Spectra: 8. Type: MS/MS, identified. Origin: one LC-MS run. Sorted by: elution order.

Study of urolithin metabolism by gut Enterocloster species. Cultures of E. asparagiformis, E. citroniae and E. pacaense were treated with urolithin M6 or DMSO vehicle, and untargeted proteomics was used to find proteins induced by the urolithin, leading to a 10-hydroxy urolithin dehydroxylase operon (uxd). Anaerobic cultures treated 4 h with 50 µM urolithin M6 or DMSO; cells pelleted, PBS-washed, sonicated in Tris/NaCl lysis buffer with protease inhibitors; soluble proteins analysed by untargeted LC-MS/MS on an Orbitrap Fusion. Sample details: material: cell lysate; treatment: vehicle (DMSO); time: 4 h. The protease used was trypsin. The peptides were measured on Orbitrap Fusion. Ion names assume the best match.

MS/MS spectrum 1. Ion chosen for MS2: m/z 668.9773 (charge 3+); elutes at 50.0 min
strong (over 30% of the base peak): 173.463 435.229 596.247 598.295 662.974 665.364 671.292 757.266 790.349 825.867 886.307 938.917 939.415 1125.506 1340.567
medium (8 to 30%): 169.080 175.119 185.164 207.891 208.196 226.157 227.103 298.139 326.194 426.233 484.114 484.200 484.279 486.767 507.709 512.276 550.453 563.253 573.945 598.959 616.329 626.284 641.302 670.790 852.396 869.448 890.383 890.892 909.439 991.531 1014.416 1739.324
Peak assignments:
790.35 → y13^2
939.42 → y16^2 isotope
886.31 → y6
662.97 → parent-H2O^3
938.92 → y16^2
665.36 → b7
757.27 → y5
596.25 → y4
825.87 → y14^2
671.29 → y10^2 isotope
1340.57 → y10
890.89 → y15^2 isotope
298.14 → internal PEA
626.28 → y16^3
1014.42 → y7
670.79 → y10^2
991.53 → b10
890.38 → y15^2
426.23 → b4
616.33 → b12-NH3^2
175.12 → y1
507.71 → y7^2
227.10 → internal PE
226.16 → b2
Call: KPEAPAAPTQKEC[+58.0055]PYC[+58.0055]R - 90%

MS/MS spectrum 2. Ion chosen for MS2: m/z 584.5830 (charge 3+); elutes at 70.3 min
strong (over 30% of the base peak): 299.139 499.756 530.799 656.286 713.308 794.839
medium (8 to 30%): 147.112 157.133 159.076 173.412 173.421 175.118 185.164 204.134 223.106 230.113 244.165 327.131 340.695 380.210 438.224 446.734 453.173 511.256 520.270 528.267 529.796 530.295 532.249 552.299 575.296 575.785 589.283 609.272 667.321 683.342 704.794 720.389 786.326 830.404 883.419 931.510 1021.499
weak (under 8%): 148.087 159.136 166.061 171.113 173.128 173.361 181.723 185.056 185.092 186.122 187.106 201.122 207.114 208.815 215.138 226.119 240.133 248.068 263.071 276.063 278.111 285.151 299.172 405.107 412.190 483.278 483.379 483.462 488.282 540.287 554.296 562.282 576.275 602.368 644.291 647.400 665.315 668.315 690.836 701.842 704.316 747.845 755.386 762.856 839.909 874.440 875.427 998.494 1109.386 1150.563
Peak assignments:
713.31 → y12^2
299.14 → a2
794.84 → y13^2
656.29 → y11^2
704.79 → y12-NH3^2
1021.50 → y9
380.21 → y7^2
147.11 → y1
575.79 → y10^2
204.13 → y2
786.33 → y13-NH3^2
511.26 → y9^2
327.13 → b2
874.44 → y8
1150.56 → y10
488.28 → y5
405.11 → internal NC[+58.0055]E
186.12 → y2-H2O
187.11 → y2-NH3
Call: YYNC[+58.0055]EFDDRGNIGK - 90%

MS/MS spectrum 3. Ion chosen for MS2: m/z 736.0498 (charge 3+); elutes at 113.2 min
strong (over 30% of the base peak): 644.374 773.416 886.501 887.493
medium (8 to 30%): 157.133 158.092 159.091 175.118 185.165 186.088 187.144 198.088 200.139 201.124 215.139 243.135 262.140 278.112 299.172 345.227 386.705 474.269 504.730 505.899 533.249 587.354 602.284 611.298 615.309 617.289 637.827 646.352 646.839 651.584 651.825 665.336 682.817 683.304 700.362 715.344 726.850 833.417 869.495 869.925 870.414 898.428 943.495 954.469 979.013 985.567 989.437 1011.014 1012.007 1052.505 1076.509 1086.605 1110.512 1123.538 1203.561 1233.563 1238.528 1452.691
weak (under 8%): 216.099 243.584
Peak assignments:
644.37 → y6
773.42 → y7
886.50 → y8
1086.61 → y10
474.27 → y4
985.57 → y9
186.09 → internal NA
611.30 → b11^2
215.14 → internal IT
1203.56 → b11-H2O
158.09 → y1-NH3
187.14 → internal IT-CO
175.12 → y1
602.28 → b5-H2O
587.35 → y5
989.44 → b9-H2O
651.83 → b12-H2O^2
243.14 → internal LE
200.14 → b2
345.23 → y3
201.12 → internal SI
278.11 → internal YN
Call: AKEQYNADSITVLEGLEAVR - 99%
Precursor mass error: -0.1 ppm
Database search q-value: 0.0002

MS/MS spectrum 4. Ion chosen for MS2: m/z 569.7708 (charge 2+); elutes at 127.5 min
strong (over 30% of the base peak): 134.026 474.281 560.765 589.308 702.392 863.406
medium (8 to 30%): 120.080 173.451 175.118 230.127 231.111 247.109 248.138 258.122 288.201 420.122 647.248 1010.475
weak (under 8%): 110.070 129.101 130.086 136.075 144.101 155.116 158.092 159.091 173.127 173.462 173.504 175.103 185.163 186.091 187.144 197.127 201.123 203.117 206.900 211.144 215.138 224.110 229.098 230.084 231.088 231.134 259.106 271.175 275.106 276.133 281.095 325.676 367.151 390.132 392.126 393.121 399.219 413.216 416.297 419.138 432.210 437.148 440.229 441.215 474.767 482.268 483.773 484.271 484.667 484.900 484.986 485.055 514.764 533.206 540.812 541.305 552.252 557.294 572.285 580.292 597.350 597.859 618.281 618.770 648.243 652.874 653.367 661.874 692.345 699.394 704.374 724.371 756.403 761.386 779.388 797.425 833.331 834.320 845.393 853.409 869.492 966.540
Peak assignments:
560.77 → parent-H2O^2
589.31 → y4
863.41 → y6
474.28 → y3
702.39 → y5
175.12 → y1
248.14 → a2
420.12 → b3-NH3
288.20 → y2
647.25 → b5-H2O
258.12 → b2-H2O
120.08 → immonium F
247.11 → internal C[+58.0055]I-CO
1010.48 → y7
419.14 → b3-H2O
390.13 → internal C[+58.0055]ID
276.13 → b2
259.11 → b2-NH3
271.18 → y2-NH3
437.15 → b3
533.21 → b4-NH3
159.09 → immonium W
833.33 → b6-H2O
432.21 → y6^2
275.11 → internal C[+58.0055]I
158.09 → y1-NH3
572.29 → y4-NH3
845.39 → y6-H2O
Call: QFC[+58.0055]IDWLR - 90%

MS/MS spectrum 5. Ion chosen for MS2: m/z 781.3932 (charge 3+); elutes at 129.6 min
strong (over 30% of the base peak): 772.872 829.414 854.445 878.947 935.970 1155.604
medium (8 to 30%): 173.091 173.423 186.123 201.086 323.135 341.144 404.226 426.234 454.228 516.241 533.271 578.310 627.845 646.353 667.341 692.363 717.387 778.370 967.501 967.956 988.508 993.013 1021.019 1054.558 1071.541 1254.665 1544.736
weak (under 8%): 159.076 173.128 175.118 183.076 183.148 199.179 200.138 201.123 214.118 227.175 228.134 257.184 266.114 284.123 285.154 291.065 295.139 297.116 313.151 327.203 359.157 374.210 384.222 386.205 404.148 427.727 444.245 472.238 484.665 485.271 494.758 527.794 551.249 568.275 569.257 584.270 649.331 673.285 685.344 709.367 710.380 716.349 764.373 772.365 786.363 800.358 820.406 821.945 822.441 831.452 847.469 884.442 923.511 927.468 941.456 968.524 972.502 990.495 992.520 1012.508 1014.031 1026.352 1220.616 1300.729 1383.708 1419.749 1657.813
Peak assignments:
829.41 → y15^2
772.87 → y14^2
935.97 → y17^2
854.45 → y8
878.95 → y16^2
1155.60 → y11
341.14 → b4-H2O
717.39 → y7
1054.56 → y10
1071.54 → y20^2
667.34 → b7-H2O
1021.02 → y19^2
1544.74 → y14
454.23 → b5-H2O
173.09 → a2
646.35 → y6
533.27 → y5
627.85 → y12^2
578.31 → y11^2
1254.67 → y12
404.23 → y4
516.24 → y5-NH3
201.09 → b2
692.36 → y13^2
186.12 → internal NV-CO
685.34 → b7
427.73 → y8^2
927.47 → y17-NH3^2
992.52 → y18^2
1383.71 → y13
284.12 → b3-H2O
327.20 → internal LNV
404.15 → internal IC[+58.0055]E
444.25 → a5
175.12 → y1
228.13 → internal LN
820.41 → y15-H2O^2
386.21 → internal TGLN
568.28 → b6-H2O
569.26 → b6-NH3
200.14 → internal LN-CO
183.08 → b2-H2O
472.24 → b5
527.79 → y10^2
384.22 → internal GLNV
173.13 → internal VT-CO
214.12 → internal NV
291.07 → internal C[+58.0055]E
1012.51 → y19-NH3^2
201.12 → internal VT
159.08 → internal TG
285.15 → internal GLN
1657.81 → y15
359.16 → b4
Call: EATGLNVIC[+58.0055]EVTSLHAIEAASR - 90%

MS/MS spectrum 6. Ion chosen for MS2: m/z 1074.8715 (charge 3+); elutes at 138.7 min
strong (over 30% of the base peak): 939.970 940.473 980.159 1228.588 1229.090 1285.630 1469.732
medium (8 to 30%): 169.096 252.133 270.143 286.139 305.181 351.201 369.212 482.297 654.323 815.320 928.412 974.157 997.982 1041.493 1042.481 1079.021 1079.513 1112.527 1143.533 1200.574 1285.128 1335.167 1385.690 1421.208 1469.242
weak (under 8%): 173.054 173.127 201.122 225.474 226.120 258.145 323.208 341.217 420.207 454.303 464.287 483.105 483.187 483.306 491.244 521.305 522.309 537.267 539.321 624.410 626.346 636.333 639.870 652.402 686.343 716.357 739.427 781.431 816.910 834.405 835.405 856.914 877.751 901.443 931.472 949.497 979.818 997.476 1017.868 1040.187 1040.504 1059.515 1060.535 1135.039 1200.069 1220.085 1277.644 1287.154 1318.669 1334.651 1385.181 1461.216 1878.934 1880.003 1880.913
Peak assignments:
1229.09 → y22^2 isotope
1285.63 → b24^2 isotope
940.47 → y17^2 isotope
1228.59 → y22^2
939.97 → y17^2
369.21 → internal PATV
1285.13 → b24^2
1143.53 → y20^2
270.14 → internal PAT
482.30 → internal PATVI
305.18 → y3
815.32 → y7
1469.24 → y27^2
252.13 → internal PAT-H2O
928.41 → y8
1112.53 → y10
286.14 → b3
1041.49 → y9
1079.02 → y19^2
636.33 → b7-H2O
1334.65 → y24^2
539.32 → internal PATVIG
1200.07 → y21^2
1385.18 → y25^2
931.47 → y17-NH3^2
1220.09 → y22-NH3^2
491.24 → y5
1135.04 → y20-NH3^2
979.82 → y27^3
1878.93 → y17
420.21 → y4
258.15 → a3
997.48 → y18^2
537.27 → b6-H2O
173.05 → b2
Call: DGIPATVIGIEYDPNRTANIALIC[+58.0055]YADGTK - 90%

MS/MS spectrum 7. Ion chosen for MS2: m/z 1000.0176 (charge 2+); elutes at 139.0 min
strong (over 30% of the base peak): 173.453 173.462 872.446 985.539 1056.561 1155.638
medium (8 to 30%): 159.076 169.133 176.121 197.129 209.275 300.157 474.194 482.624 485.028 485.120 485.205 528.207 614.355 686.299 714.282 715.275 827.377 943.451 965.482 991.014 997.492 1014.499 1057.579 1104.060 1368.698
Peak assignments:
872.45 → y10
1155.64 → y13
1056.56 → y12
985.54 → y11
991.01 → parent-H2O^2
714.28 → b6-NH3
528.21 → b5-NH3
827.38 → b7-NH3
614.36 → y6
1014.50 → b9
997.49 → b9-NH3
943.45 → b8
300.16 → internal IDA
Call: QFGPDWIVAIGGGSPIDAAK - 90%
Precursor mass error: -0.2 ppm
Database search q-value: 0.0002

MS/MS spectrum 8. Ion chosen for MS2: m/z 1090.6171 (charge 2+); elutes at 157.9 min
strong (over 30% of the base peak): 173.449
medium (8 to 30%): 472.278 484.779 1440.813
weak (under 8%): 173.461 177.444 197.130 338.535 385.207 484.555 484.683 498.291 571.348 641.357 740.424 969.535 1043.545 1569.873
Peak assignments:
1440.81 → y13
472.28 → y4
1569.87 → y14
498.29 → b5
740.42 → b7
571.35 → y5
385.21 → b4
Call: IVGDLLEPQDFAVLVVPIDK - 90%
Precursor mass error: +2.6 ppm
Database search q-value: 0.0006